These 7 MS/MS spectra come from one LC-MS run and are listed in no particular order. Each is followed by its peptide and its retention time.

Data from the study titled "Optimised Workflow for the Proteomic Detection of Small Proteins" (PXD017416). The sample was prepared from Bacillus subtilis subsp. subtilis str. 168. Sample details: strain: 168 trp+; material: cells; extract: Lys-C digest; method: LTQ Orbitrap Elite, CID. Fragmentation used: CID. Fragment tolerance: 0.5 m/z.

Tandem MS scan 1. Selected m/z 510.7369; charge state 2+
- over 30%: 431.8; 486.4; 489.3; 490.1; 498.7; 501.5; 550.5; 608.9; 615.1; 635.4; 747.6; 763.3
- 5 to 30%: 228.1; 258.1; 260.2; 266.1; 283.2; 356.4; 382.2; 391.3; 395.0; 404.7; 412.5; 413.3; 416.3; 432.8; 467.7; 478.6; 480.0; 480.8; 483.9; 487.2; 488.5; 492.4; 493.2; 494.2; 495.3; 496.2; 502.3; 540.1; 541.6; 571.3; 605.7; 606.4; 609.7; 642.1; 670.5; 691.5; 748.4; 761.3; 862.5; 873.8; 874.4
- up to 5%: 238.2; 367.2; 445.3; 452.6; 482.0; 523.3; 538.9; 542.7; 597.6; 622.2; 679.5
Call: [Carbamyl]-DVQDEMLK (85%)
Explained peaks: [(763.3, "y6"), (635.4, "y5"), (431.8, "y7++"), (874.4, "b7"), (258.1, "b2"), (862.5, "y7"), (761.3, "b6"), (260.2, "y2"), (391.3, "y3")]
RT (min): 69.7

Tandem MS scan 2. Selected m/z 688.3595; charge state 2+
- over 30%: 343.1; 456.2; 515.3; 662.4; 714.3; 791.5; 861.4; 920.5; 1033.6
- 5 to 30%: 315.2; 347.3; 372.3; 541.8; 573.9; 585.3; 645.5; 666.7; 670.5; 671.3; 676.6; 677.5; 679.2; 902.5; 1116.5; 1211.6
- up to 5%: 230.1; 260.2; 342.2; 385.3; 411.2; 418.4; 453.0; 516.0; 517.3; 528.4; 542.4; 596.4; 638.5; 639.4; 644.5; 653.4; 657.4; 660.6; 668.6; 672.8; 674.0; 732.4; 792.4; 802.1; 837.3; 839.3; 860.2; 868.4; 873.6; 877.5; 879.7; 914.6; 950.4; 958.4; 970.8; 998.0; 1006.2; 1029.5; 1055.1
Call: [Carbamyl]-GEIIEEFPASLK (90%)
Explained peaks: [(920.5, "y8"), (662.4, "y6"), (515.3, "y5"), (1033.6, "y9"), (456.2, "b4"), (343.1, "b3"), (791.5, "y7"), (861.4, "b7"), (714.3, "b6"), (585.3, "b5"), (1116.5, "b10"), (315.2, "a3"), (679.2, "prec-H2O++"), (347.3, "y3"), (1211.6, "b11-H2O"), (573.9, "y10++"), (902.5, "y8-H2O"), (418.4, "y4"), (260.2, "y2"), (230.1, "b2"), (792.4, "y7 isotope"), (638.5, "y11++"), (958.4, "b8"), (1029.5, "b9"), (517.3, "y9++")]
RT (min): 125.1

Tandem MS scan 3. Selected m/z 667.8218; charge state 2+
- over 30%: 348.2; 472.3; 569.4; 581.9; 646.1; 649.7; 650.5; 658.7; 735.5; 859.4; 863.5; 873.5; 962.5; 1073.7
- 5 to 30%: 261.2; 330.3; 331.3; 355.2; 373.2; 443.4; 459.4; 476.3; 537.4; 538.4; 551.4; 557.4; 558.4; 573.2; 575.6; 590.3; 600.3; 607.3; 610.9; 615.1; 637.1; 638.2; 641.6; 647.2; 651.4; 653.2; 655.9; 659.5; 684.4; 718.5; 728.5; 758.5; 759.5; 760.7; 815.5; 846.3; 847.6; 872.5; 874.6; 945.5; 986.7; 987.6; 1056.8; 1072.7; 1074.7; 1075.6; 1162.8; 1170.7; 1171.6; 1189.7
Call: [Carbamyl]-ESIVQQMQSNK (90%)
Explained peaks: [(658.7, "prec-H2O++"), (863.5, "y7"), (859.4, "b7"), (472.3, "b4"), (581.9, "y10++"), (962.5, "y8"), (348.2, "y3"), (735.5, "y6"), (373.2, "b3"), (476.3, "y4"), (355.2, "b3-H2O"), (728.5, "b6"), (607.3, "y5"), (261.2, "y2"), (330.3, "y3-H2O"), (1170.7, "b10-H2O"), (459.4, "y4-NH3"), (590.3, "y5-NH3"), (718.5, "y6-NH3"), (945.5, "y8-NH3"), (600.3, "b5")]
RT (min): 75.1

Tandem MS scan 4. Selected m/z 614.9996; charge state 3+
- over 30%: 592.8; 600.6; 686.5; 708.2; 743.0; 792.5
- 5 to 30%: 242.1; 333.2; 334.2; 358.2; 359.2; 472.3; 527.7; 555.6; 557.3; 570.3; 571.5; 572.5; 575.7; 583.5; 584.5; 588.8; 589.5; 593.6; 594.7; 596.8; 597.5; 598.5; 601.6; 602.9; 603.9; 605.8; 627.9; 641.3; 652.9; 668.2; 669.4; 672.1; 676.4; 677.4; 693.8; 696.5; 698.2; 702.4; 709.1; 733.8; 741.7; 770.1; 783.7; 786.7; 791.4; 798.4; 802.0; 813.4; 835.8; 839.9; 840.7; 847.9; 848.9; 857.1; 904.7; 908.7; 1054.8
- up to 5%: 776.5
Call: [Carbamyl]-SEVLPRDVDLSVELTK (85%)
Explained peaks: [(686.5, "y12++"), (743.0, "y13++"), (792.5, "y14++"), (359.2, "b3"), (676.4, "y6"), (857.1, "y15++"), (472.3, "b4"), (904.7, "y8"), (798.4, "b14++"), (589.5, "y5"), (1054.8, "b9"), (584.5, "b10++"), (848.9, "b15++"), (242.1, "b2-H2O"), (627.9, "b11++")]
RT (min): 112.2

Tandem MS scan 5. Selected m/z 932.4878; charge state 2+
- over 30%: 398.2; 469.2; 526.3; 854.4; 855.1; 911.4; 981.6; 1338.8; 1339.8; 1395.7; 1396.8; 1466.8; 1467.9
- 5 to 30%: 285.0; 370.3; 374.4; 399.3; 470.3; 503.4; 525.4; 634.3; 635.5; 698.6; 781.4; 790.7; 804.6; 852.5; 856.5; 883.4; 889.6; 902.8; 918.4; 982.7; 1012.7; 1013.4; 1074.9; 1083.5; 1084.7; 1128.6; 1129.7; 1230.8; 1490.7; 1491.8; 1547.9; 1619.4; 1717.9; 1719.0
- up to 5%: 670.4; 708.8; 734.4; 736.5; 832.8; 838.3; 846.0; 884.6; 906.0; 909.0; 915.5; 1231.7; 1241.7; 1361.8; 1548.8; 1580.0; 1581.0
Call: [Carbamyl]-IGAIAGPLFEAFMEGAVK (90%)
Explained peaks: [(1395.7, "y13"), (1396.8, "y13 isotope"), (854.4, "y17++"), (1338.8, "y12"), (1466.8, "y14"), (1467.9, "y14 isotope"), (469.2, "b5"), (398.2, "b4"), (981.6, "y9"), (526.3, "b6"), (790.7, "y15++"), (883.4, "b9"), (781.4, "y7"), (852.5, "y8"), (285.0, "b3"), (634.3, "y6"), (1128.6, "y10"), (1717.9, "b17"), (1719.0, "b17 isotope"), (374.4, "y4"), (1083.5, "b11"), (698.6, "y13++"), (982.7, "y9 isotope"), (399.3, "b4 isotope"), (370.3, "a4"), (1230.8, "b12"), (1490.7, "b14"), (635.5, "y6 isotope"), (503.4, "y5"), (470.3, "b5 isotope"), (1012.7, "b10"), (1547.9, "b15"), (1581.0, "y15 isotope"), (1361.8, "b13"), (736.5, "b8"), (1548.8, "b15 isotope"), (1231.7, "b12 isotope"), (1580.0, "y15"), (884.6, "b9 isotope"), (1241.7, "y11")]
RT (min): 161.4

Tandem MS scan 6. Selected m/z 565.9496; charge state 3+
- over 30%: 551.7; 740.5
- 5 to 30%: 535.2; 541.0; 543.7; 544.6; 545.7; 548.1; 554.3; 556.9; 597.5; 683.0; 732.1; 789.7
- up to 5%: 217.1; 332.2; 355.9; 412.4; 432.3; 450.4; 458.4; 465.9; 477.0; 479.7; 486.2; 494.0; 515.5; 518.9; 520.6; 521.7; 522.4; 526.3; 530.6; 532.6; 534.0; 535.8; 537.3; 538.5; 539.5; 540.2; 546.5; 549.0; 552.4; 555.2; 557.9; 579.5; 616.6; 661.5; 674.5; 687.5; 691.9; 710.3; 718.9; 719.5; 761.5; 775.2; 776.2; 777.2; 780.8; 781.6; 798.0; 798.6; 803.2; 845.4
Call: TDDK[Carbamyl]IQELMERFK (85%)
Explained peaks: [(740.5, "y11++"), (597.5, "y9++"), (683.0, "y10++"), (541.0, "y8++"), (798.0, "y12++"), (710.3, "y5"), (217.1, "b2"), (486.2, "b4-NH3")]
RT (min): 117.8

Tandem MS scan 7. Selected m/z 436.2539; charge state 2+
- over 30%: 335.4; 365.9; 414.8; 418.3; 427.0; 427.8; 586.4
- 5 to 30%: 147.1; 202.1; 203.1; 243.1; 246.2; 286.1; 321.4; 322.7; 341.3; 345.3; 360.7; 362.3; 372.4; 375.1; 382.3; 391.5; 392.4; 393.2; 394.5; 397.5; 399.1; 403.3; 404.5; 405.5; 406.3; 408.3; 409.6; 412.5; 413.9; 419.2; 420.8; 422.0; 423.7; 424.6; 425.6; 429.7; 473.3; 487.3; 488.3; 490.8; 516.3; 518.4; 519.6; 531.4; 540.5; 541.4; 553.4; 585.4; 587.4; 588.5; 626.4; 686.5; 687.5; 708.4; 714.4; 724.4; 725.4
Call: [Carbamyl]-NQIQVVK (85%)
Explained peaks: [(427.0, "prec-H2O++"), (586.4, "y5"), (725.4, "b6"), (473.3, "y4"), (714.4, "y6"), (626.4, "b5"), (399.1, "b3"), (147.1, "y1"), (286.1, "b2"), (345.3, "y3"), (708.4, "b6-NH3"), (382.3, "b3-NH3"), (246.2, "y2")]
RT (min): 44.0